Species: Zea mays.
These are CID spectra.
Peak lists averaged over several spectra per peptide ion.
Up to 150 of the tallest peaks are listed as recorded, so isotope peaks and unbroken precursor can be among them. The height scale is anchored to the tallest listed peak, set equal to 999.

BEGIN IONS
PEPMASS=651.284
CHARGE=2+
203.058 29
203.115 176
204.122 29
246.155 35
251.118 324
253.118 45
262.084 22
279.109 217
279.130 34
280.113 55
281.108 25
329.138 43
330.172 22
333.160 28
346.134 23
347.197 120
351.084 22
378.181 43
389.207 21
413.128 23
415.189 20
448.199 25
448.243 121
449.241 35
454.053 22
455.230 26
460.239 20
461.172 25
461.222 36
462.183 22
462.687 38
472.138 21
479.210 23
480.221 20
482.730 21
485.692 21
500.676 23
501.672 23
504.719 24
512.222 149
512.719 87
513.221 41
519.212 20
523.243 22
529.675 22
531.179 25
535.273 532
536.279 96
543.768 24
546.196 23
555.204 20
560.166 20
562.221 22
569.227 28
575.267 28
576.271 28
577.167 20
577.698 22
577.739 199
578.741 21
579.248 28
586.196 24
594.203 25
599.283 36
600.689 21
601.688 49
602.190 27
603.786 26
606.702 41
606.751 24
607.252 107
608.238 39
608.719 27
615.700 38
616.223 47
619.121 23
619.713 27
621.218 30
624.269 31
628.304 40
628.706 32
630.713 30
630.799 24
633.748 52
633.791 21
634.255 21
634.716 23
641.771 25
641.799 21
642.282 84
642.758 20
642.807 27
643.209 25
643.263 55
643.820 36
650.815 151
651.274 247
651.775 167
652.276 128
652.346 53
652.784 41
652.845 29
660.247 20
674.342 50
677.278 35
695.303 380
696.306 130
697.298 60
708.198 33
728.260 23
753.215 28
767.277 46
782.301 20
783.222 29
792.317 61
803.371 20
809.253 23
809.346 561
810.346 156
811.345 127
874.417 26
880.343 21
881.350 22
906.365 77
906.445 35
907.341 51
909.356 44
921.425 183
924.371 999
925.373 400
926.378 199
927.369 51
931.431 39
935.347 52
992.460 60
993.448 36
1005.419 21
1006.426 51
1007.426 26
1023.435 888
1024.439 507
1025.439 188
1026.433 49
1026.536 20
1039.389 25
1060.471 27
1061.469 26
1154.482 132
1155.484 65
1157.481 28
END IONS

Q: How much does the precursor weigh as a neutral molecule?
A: From (m/z − 1.00728) × 2 we get 1300.553 Da.

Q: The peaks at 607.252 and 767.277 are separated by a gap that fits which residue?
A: The peaks are 160.025 apart, matching cysteine (C) with carbamidomethylation with residue mass 160.031.

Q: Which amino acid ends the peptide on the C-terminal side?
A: Arginine (R)

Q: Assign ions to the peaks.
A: 246.155 y(2) +AR | 347.197 y(3) +T | 448.243 y(4) +T | 535.273 y(5) +S | 695.303 y(6) +C(+57.02) | 809.346 y(7) +N | 924.371 y(8) +D | 462.687 y(8)^2+ | 1023.435 y(9) +V | 512.222 y(9)^2+ | 1154.482 y(10) +M | 577.739 y(10)^2+ | 279.109 b(2) +FM | 378.181 b(3) +V | 607.252 b(5) +DN | 767.277 b(6) +C(+57.02) | 330.172 y(3)-NH3 | 677.278 y(6)-H2O | 792.317 y(7)-NH3 | 906.365 y(8)-H2O | 907.341 y(8)-NH3 | 1005.419 y(9)-H2O | 1006.426 y(9)-NH3 | 569.227 y(10)-NH3^2+ | 1039.389 b(9)-NH3 | 251.118 a(2) | 579.248 a(5) | 642.282 prec-H2O^2+ | 642.758 prec-NH3^2+ | 651.274 prec^2+ | 329.138 internal VDN | 346.134 internal MVD | 280.113 b(2) M+1 | 449.241 y(4) M+1 | 512.719 y(9)^2+ M+1 | 513.221 y(9)^2+ M+2 | 536.279 y(5) M+1 | 651.775 prec^2+ M+1 | 652.276 prec^2+ M+2 | 652.784 prec^2+ M+3 | 696.306 y(6) M+1 | 697.298 y(6) M+2 | 810.346 y(7) M+1 | 811.345 y(7) M+2 | 925.373 y(8) M+1 | 926.378 y(8) M+2 | 927.369 y(8) M+3 | 1007.426 y(9)-NH3 M+1 | 1024.439 y(9) M+1 | 1025.439 y(9) M+2 | 1026.433 y(9) M+3 | 1155.484 y(10) M+1

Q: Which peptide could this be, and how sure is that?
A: FMVDNC(+57.02)STTAR - very strong